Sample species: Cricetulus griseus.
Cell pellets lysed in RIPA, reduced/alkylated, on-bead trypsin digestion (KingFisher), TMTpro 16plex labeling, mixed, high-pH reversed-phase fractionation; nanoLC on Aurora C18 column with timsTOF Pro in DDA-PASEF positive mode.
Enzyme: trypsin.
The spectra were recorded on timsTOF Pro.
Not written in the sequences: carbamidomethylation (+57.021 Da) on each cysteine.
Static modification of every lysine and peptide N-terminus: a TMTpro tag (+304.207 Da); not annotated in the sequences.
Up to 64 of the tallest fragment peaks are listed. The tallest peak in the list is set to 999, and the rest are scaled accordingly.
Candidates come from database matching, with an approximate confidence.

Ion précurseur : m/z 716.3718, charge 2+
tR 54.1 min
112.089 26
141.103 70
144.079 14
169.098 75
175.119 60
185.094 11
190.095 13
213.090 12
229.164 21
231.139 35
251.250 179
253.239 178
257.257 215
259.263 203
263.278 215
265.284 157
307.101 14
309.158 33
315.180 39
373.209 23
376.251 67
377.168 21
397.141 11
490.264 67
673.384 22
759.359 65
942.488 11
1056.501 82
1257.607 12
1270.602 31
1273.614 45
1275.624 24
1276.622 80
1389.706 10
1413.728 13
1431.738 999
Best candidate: APAEGPDVSER
Estimated confidence: moderate, 65%
Could also be: none close
Labelled peaks:
175.119: y1
490.264: y4
759.359: y7
1056.501: y10
376.251: b1
673.384: b4
942.488: b7
1257.607: b10
1431.738: precursor